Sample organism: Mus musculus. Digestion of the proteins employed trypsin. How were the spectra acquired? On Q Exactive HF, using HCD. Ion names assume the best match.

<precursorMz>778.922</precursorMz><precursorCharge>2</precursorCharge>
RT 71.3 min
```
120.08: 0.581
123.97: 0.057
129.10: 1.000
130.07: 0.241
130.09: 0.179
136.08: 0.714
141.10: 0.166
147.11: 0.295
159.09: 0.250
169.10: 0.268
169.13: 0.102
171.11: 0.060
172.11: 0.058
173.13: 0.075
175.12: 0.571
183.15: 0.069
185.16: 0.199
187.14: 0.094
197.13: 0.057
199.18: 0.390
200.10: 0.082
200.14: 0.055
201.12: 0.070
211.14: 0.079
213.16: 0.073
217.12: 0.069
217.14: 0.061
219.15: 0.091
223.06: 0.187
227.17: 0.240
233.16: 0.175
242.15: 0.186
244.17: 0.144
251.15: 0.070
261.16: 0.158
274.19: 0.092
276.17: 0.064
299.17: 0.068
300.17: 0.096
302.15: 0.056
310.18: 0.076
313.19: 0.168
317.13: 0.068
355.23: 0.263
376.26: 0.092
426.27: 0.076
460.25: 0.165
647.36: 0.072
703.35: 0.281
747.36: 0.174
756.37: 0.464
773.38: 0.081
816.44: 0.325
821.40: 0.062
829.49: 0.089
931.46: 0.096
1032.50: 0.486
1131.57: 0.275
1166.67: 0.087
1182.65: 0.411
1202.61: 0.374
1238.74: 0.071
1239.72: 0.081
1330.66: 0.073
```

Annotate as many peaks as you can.
217.12 = y2+ +PT | 460.25 = y4+ +SR | 703.35 = y6+ +GW | 816.44 = y7+ +L | 931.46 = y8+ +D | 1032.50 = y9+ +T | 1131.57 = y10+ +V | 1202.61 = y11+ +A | 1330.66 = y12+ +Q | 227.17 = b2+ +LL | 355.23 = b3+ +Q | 426.27 = b4+ +A | 199.18 = a2+ | 313.19 = internal-LQA | 159.09 = imm W

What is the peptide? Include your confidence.
LLQAVTDLGWSRPT (99%)

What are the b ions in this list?
b2, b3 and b4.